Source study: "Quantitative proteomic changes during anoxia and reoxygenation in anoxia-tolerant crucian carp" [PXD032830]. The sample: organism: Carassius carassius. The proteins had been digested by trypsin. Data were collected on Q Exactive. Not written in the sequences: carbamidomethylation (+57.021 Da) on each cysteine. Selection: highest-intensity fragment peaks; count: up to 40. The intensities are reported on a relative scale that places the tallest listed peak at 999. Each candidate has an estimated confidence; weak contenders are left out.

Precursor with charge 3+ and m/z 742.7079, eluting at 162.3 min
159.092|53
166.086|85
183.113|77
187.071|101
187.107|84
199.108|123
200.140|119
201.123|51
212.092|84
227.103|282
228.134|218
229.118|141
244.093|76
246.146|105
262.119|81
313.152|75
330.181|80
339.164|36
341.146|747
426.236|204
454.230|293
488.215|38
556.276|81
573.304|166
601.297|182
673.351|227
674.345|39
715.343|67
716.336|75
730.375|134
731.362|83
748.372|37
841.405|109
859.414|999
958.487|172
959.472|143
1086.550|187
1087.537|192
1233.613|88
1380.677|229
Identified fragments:
  246.146 y(2)
  673.351 b(7)
  730.375 b(8)
  859.414 b(9)
  958.487 b(10)
  1086.550 b(11)
  1233.613 b(12)
  1380.677 b(13)
  228.134 y(2)-H2O
  229.118 y(2)-NH3
  841.405 b(9)-H2O
  341.146 internal PEN
  454.230 internal PENI
  488.215 internal FPEN
  601.297 internal PENIF
  715.343 internal PENIFN
Plausible peptides:
- KGSTEGLGEVQFFPENIFNL: 0.90
Modifications: none
Formula: C102H152N24O32
Theoretical neutral mass: 2225.1004 Da
Share of listed intensity explained: 62%
Cleavages seen: 8 of 19
Cleavage: one end was not made by the enzyme